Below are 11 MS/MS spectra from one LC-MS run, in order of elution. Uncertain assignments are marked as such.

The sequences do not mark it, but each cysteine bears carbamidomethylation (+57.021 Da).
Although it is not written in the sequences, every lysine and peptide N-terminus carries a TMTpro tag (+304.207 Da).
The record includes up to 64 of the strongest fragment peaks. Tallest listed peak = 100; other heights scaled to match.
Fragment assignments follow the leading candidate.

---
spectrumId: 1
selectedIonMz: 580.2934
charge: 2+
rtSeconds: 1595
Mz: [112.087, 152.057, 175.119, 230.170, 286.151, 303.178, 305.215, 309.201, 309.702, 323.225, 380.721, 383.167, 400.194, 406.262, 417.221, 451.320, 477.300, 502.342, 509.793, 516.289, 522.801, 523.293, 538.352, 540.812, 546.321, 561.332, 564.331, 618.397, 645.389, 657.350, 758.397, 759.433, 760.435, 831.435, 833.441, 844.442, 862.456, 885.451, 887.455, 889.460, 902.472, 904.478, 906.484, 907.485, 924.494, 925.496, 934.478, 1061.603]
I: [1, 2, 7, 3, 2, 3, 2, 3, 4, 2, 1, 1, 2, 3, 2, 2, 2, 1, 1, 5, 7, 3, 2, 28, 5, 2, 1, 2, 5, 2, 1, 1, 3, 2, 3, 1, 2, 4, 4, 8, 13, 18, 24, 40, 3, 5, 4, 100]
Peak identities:
| m/z | ion |
|---|---|
| 175.119 | y1 |
| 303.178 | y2 |
| 417.221 | y3 |
| 516.289 | y4 |
| 406.262 | b1 |
| 477.300 | b2 |
| 286.151 | y2-NH3 |
| 400.194 | y3-NH3 |
| 546.321 | b3-H3PO4 |
| 645.389 | b4-H3PO4 |
| 759.433 | b5-H3PO4 |
| 112.087 | imm R-NH3 |
| 305.215 | cleaved tag |
Peptide: TAS[Phospho]VNQR (confidence 0.90)

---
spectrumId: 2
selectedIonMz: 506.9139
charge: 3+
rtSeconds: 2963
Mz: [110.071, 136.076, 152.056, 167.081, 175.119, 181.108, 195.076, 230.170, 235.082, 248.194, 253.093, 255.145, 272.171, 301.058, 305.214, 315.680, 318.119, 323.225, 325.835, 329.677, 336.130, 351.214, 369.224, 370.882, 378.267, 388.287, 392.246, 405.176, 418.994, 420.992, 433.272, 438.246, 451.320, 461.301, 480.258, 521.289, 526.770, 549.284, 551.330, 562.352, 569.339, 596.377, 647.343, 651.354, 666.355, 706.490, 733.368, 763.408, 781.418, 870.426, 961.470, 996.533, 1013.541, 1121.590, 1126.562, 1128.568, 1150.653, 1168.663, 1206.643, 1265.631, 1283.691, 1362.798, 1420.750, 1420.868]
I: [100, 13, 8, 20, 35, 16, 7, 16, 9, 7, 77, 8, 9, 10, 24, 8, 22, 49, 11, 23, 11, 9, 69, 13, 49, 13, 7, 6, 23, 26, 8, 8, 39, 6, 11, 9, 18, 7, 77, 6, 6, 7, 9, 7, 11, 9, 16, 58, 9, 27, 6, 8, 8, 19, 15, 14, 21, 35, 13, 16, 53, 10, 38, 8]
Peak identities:
| m/z | ion |
|---|---|
| 175.119 | y1 |
| 272.171 | y2 |
| 369.224 | y3 |
| 329.677 | b3++ |
| 870.426 | b5 |
| 255.145 | y2-NH3 |
| 351.214 | y3-H2O |
| 438.246 | y4-H3PO4 |
| 551.330 | y5-H3PO4 |
| 666.355 | y6-H3PO4 |
| 763.408 | y7-H3PO4 |
| 526.770 | b7-H3PO4++ |
| 110.071 | imm H |
| 305.214 | cleaved tag |
Peptide: HDTPDLS[Phospho]PPR (confidence 0.99)

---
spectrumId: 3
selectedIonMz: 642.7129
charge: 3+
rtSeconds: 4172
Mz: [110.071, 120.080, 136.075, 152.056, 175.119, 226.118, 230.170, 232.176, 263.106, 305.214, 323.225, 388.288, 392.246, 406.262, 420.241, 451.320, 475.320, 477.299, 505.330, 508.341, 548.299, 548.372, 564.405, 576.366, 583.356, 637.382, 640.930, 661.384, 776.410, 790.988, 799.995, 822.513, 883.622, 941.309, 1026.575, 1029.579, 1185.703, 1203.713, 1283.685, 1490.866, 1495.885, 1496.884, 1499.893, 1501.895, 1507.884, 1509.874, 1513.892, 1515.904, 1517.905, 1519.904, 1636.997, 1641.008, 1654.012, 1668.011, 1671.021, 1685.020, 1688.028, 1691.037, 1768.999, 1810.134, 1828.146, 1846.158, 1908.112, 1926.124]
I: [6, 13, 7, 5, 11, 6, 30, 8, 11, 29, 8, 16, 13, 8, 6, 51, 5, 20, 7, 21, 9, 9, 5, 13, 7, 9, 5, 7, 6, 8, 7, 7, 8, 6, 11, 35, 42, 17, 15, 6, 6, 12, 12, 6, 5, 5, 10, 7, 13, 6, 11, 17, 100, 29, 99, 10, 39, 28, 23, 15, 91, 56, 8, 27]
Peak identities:
| m/z | ion |
|---|---|
| 451.320 | y1 |
| 883.622 | y2 |
| 640.930 | y6++ |
| 392.246 | b1 |
| 548.299 | b3-H3PO4 |
| 661.384 | b4-H3PO4 |
| 1926.124 | parent |
| 305.214 | cleaved tag |
Peptide: SS[Phospho]SLGNLKK (confidence 0.45) / SSS[Phospho]LGNLKK (confidence 0.45)
The site of the modification is ambiguous.

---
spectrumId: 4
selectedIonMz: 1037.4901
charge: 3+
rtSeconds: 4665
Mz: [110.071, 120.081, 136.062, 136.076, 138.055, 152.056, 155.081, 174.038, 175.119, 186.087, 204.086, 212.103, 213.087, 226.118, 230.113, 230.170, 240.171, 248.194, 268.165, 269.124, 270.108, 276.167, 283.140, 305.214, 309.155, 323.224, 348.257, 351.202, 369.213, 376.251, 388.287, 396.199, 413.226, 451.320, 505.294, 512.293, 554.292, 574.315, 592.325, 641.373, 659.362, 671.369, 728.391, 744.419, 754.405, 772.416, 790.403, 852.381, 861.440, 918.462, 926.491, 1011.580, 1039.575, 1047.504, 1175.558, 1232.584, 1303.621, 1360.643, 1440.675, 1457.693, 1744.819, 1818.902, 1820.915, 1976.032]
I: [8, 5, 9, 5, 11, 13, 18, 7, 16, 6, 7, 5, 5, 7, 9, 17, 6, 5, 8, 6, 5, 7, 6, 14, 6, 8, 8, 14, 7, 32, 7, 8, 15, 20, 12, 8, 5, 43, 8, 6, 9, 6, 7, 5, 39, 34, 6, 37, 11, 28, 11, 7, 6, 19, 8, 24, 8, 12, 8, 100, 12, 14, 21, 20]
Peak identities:
| m/z | ion |
|---|---|
| 175.119 | y1 |
| 276.167 | y2 |
| 413.226 | y3 |
| 512.293 | y4 |
| 659.362 | y5 |
| 790.403 | y6 |
| 861.440 | y7 |
| 918.462 | y8 |
| 1047.504 | y9 |
| 1175.558 | y10 |
| 1232.584 | y11 |
| 1303.621 | y12 |
| 1360.643 | y13 |
| 1457.693 | y14 |
| 1744.819 | y17 |
| 376.251 | b1 |
| 505.294 | b2 |
| 396.199 | y3-NH3 |
| 1440.675 | y14-NH3 |
| 574.315 | b3-H3PO4 |
| 671.369 | b4-H3PO4 |
| 772.416 | b5-H3PO4 |
| 852.381 | b5-H2O |
| 926.491 | b7-H3PO4 |
| 1039.575 | b8-H3PO4 |
| 348.257 | a1 |
| 155.081 | internal-PG |
| 186.087 | internal-QG |
| 212.103 | internal-TQ-H2O |
| 226.118 | internal-PGA |
| 230.113 | internal-TQ |
| 268.165 | internal-PGL |
| 283.140 | internal-PGAG |
| 369.213 | internal-TPGL |
| 554.292 | internal-PGLTQG |
| 110.071 | imm H |
| 120.081 | imm F |
| 305.214 | cleaved tag |
Peptide: AES[Phospho]PTPGLTQGTEPGAGQEGAMFVHTR (confidence 0.85) / AESPT[Phospho]PGLTQGTEPGAGQEGAMFVHTR (confidence 0.10)
The site of the modification is ambiguous.

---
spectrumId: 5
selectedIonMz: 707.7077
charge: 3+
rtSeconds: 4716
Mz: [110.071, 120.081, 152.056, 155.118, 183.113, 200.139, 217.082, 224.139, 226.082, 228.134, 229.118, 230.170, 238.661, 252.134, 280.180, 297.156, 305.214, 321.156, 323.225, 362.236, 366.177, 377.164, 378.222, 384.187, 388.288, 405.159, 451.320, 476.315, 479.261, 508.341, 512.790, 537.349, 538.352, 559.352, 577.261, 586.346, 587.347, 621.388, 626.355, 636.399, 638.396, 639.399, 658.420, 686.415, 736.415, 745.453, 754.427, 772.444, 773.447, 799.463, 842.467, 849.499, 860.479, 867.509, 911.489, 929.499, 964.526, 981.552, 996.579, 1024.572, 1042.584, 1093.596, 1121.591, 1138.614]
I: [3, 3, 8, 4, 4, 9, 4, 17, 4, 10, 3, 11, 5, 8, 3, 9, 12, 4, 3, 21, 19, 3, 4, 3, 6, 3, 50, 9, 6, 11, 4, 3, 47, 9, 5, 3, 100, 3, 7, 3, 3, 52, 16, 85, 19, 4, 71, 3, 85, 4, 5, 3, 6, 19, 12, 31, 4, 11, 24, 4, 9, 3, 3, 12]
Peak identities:
| m/z | ion |
|---|---|
| 451.320 | y1 |
| 538.352 | y2 |
| 639.399 | y3 |
| 754.427 | y4 |
| 867.509 | y5 |
| 981.552 | y6 |
| 362.236 | b1 |
| 587.347 | b3 |
| 686.415 | b4 |
| 773.447 | b5 |
| 860.479 | b6 |
| 621.388 | y3-H2O |
| 736.415 | y4-H2O |
| 849.499 | y5-H2O |
| 964.526 | y6-NH3 |
| 842.467 | b6-H2O |
| 929.499 | b7-H3PO4 |
| 1042.584 | b8-H3PO4 |
| 559.352 | a3 |
| 658.420 | a4 |
| 745.453 | a5 |
| 200.139 | internal-QV-CO |
| 217.082 | internal-DT |
| 228.134 | internal-QV |
| 229.118 | internal-LD |
| 305.214 | cleaved tag |
Peptide: GPQVSSS[Phospho]LNLDTSK (confidence 0.95)

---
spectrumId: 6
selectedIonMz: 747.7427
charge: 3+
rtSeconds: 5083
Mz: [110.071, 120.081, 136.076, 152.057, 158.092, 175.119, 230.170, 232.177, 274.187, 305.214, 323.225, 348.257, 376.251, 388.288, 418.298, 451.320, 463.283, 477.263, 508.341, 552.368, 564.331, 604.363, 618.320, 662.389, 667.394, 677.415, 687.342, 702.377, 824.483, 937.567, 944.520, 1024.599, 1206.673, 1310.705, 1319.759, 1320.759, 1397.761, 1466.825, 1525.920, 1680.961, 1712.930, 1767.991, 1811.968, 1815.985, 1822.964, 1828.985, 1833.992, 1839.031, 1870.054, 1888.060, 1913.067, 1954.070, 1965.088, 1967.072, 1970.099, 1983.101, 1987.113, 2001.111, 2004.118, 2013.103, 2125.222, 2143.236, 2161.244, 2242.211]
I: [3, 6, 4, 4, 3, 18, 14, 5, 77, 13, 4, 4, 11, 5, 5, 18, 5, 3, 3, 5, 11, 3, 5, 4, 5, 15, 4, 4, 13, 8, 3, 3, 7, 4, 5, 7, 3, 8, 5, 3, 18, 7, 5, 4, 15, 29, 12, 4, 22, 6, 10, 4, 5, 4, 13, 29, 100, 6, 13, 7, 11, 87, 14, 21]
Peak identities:
| m/z | ion |
|---|---|
| 175.119 | y1 |
| 274.187 | y2 |
| 618.320 | y5 |
| 376.251 | b1 |
| 463.283 | b2 |
| 564.331 | b3 |
| 677.415 | b4 |
| 824.483 | b5 |
| 937.567 | b6 |
| 1024.599 | b7 |
| 158.092 | y1-NH3 |
| 687.342 | y6-H3PO4 |
| 1206.673 | y8-H3PO4 |
| 1319.759 | y9-H3PO4 |
| 1466.825 | y10-H3PO4 |
| 1680.961 | y12-H3PO4 |
| 1767.991 | y13-H3PO4 |
| 1525.920 | b9-H3PO4 |
| 1870.054 | b12-H3PO4 |
| 348.257 | a1 |
| 120.081 | imm F |
| 305.214 | cleaved tag |
| 1320.759 | y9-H3PO4 13C |
Peptide: ASTIFLSKS[Phospho]QTDVR (confidence 0.95)

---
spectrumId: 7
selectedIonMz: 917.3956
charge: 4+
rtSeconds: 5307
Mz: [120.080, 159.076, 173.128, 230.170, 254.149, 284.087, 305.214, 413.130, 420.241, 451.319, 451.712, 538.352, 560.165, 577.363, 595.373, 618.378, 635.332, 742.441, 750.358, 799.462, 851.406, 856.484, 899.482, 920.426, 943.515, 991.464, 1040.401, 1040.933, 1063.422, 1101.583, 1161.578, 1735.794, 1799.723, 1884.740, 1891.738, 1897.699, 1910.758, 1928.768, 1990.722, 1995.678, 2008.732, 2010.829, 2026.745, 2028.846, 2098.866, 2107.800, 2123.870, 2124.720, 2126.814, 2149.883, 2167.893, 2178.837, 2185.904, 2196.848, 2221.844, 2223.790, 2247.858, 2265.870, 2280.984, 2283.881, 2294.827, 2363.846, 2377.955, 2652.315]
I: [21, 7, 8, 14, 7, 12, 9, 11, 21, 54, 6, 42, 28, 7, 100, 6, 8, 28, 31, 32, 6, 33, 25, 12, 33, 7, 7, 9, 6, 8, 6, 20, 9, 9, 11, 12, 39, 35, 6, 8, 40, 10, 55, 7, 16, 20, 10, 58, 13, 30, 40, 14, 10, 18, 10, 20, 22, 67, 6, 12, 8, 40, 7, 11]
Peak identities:
| m/z | ion |
|---|---|
| 451.319 | y1 |
| 538.352 | y2 |
| 595.373 | y3 |
| 742.441 | y4 |
| 799.462 | y5 |
| 856.484 | y6 |
| 943.515 | y7 |
| 1101.583 | y9 |
| 420.241 | b1 |
| 635.332 | b3 |
| 750.358 | b4 |
| 851.406 | b5 |
| 1995.678 | b14 |
| 2124.720 | b15 |
| 2223.790 | b16 |
| 2294.827 | b17 |
| 577.363 | y3-H2O |
| 920.426 | b6-H3PO4 |
| 991.464 | b7-H3PO4 |
| 1897.699 | b14-H3PO4 |
| 2026.745 | b15-H3PO4 |
| 2196.848 | b17-H3PO4 |
| 2283.881 | b18-H3PO4 |
| 2363.846 | b18-H2O |
| 159.076 | internal-AS |
| 120.080 | imm F |
| 305.214 | cleaved tag |
Peptide: DSQDTS[Phospho]AEQS[Phospho]DHDDEVASLASASGGFGSK (confidence 0.95)

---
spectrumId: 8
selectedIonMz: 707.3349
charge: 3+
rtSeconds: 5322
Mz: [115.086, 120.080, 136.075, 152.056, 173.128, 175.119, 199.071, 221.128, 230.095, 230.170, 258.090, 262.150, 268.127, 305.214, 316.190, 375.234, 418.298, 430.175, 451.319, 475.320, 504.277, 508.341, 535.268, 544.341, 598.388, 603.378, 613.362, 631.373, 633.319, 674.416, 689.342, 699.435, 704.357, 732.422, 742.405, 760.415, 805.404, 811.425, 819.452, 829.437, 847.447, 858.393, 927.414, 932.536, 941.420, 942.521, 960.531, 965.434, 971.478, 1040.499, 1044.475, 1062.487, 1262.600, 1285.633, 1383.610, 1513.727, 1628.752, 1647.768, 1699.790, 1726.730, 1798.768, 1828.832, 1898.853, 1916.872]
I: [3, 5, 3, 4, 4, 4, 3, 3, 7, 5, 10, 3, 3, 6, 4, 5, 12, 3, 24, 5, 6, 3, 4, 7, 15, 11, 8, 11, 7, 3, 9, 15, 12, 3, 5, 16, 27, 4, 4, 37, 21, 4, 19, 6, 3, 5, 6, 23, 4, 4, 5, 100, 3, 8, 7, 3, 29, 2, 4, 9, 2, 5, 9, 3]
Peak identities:
| m/z | ion |
|---|---|
| 175.119 | y1 |
| 262.150 | y2 |
| 375.234 | y3 |
| 504.277 | y4 |
| 633.319 | y5 |
| 704.357 | y6 |
| 805.404 | y7 |
| 965.434 | y8 |
| 1062.487 | y9 |
| 1262.600 | y11 |
| 418.298 | b1 |
| 475.320 | b2 |
| 858.393 | b5 |
| 1044.475 | y9-H2O |
| 544.341 | b3-H3PO4 |
| 631.373 | b4-H3PO4 |
| 760.415 | b5-H3PO4 |
| 847.447 | b6-H3PO4 |
| 927.414 | b6-H2O |
| 960.531 | b7-H3PO4 |
| 1040.499 | b7-H2O |
| 230.095 | internal-PC-CO |
| 258.090 | internal-PC |
| 430.175 | internal-PCTA |
| 305.214 | cleaved tag |
Peptide: LGS[Phospho]SESLPCTAEELSR (confidence 0.80) / LGSS[Phospho]ESLPCTAEELSR (confidence 0.20)
The site of the modification is ambiguous.

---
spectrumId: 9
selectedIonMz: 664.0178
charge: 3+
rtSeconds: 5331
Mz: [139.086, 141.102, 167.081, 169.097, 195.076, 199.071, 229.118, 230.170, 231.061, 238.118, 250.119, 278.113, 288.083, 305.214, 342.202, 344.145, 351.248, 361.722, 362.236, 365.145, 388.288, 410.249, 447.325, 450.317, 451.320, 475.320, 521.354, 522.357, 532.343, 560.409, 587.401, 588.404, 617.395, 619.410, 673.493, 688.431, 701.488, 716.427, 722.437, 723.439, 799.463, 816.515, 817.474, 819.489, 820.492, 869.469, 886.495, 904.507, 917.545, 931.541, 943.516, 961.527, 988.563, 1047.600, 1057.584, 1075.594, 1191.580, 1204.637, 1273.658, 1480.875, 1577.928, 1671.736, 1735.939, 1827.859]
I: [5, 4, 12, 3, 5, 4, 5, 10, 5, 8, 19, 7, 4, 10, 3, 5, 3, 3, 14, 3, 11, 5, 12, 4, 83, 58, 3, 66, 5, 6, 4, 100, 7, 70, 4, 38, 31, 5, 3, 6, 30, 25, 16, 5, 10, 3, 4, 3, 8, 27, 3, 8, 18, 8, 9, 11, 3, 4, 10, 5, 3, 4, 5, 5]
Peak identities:
| m/z | ion |
|---|---|
| 451.320 | y1 |
| 522.357 | y2 |
| 619.410 | y3 |
| 362.236 | b1 |
| 475.320 | b2 |
| 588.404 | b3 |
| 701.488 | b4 |
| 816.515 | b5 |
| 931.541 | b6 |
| 988.563 | b7 |
| 1075.594 | b8 |
| 1204.637 | b9 |
| 688.431 | y4-H3PO4 |
| 817.474 | y5-H3PO4 |
| 904.507 | y6-H3PO4 |
| 961.527 | y7-H3PO4 |
| 1191.580 | y9-H3PO4 |
| 1057.584 | b8-H2O |
| 1273.658 | b10-H3PO4 |
| 447.325 | a2 |
| 560.409 | a3 |
| 673.493 | a4 |
| 1047.600 | a8 |
| 141.102 | internal-PA-CO |
| 169.097 | internal-PA |
| 229.118 | internal-LD |
| 231.061 | internal-DD |
| 288.083 | internal-DDG |
| 342.202 | internal-LLD |
| 344.145 | internal-LDD |
| 305.214 | cleaved tag |
Peptide: GILLDDGSES[Phospho]PAK (confidence 0.99)

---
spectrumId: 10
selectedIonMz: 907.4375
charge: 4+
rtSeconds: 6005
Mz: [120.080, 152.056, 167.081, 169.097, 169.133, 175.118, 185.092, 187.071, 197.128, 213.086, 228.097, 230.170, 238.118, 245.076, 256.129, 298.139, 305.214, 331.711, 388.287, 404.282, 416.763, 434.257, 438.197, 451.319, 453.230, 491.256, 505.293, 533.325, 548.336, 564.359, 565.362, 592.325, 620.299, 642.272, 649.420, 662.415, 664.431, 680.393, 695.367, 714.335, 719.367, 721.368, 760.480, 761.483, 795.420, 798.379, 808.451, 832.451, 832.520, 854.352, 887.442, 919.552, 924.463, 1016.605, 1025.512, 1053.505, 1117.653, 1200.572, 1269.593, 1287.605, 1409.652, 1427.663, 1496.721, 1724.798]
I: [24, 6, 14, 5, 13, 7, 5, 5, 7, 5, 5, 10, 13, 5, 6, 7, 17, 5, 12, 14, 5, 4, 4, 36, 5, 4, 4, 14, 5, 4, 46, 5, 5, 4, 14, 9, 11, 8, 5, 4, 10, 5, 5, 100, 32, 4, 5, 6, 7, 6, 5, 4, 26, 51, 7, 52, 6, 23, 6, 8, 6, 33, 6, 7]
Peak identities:
| m/z | ion |
|---|---|
| 451.319 | y1 |
| 565.362 | y2 |
| 664.431 | y3 |
| 761.483 | y4 |
| 832.520 | y5 |
| 416.763 | y5++ |
| 919.552 | y6 |
| 1016.605 | y7 |
| 1117.653 | y8 |
| 404.282 | b1 |
| 533.325 | b2 |
| 680.393 | b3 |
| 795.420 | b4 |
| 924.463 | b5 |
| 1053.505 | b6 |
| 1200.572 | b7 |
| 1287.605 | b8 |
| 548.336 | y2-NH3 |
| 1269.593 | b8-H2O |
| 1427.663 | b10-H3PO4 |
| 1724.798 | b13-H3PO4 |
| 1025.512 | a6 |
| 167.081 | internal-PS-H2O |
| 169.097 | internal-PA |
| 169.133 | internal-PV-CO |
| 185.092 | internal-PS |
| 187.071 | internal-EG |
| 197.128 | internal-PV |
| 238.118 | internal-PSA-H2O |
| 245.076 | internal-DE |
| 256.129 | internal-PSA |
| 298.139 | internal-PAE |
| 120.080 | imm F |
| 305.214 | cleaved tag |
Peptide: VEFDEEFSGT[Phospho]PAEGTGEETLTPSAPVNK (confidence 0.95)

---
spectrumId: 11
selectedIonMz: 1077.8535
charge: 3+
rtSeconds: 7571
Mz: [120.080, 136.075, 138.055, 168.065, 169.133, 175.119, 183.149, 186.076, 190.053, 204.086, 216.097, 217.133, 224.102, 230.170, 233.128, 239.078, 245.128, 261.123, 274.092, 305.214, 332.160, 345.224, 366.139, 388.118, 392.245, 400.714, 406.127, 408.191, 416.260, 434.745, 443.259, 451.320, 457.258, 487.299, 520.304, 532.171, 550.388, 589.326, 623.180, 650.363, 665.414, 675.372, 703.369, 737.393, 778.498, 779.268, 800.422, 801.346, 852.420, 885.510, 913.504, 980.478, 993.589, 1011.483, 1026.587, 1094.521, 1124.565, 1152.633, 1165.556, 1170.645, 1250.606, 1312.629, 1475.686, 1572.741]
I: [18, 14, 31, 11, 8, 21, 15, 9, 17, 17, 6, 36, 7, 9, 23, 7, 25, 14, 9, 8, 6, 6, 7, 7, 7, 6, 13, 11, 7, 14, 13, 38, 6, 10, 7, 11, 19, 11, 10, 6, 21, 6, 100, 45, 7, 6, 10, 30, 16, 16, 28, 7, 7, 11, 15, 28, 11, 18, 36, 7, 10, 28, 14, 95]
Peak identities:
| m/z | ion |
|---|---|
| 175.119 | y1 |
| 345.224 | y3 |
| 416.260 | y4 |
| 487.299 | y5 |
| 650.363 | y6 |
| 737.393 | y7 |
| 852.420 | y8 |
| 980.478 | y9 |
| 1094.521 | y10 |
| 1165.556 | y11 |
| 1312.629 | y12 |
| 1475.686 | y13 |
| 1572.741 | y14 |
| 392.245 | b1 |
| 520.304 | b2 |
| 801.346 | b4 |
| 1011.483 | b6 |
| 1124.565 | b7 |
| 589.326 | b3-H3PO4 |
| 703.369 | b4-H3PO4 |
| 800.422 | b5-H3PO4 |
| 913.504 | b6-H3PO4 |
| 1026.587 | b7-H3PO4 |
| 1170.645 | b9-H3PO4 |
| 1250.606 | b9-H2O |
| 217.133 | internal-PF-CO |
| 233.128 | internal-PY-CO |
| 245.128 | internal-PF |
| 261.123 | internal-PY |
| 332.160 | internal-SPF |
| 408.191 | internal-FPY |
| 120.080 | imm F |
| 136.075 | imm Y |
| 305.214 | cleaved tag |
Peptide: SQS[Phospho]NPILGSPFFPYFANQDSYAAAVR (confidence 0.99)

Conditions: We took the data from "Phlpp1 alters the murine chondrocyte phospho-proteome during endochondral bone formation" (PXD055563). The sample originates from Mus musculus. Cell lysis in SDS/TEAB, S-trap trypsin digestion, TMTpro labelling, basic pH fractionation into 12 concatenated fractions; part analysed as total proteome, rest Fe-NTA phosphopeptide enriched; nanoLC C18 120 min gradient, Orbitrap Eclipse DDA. Conditions of this sample: material: chondrocytes; extract: phosphopeptide enriched (Fe-NTA); fraction: 10. The proteins had been digested by trypsin.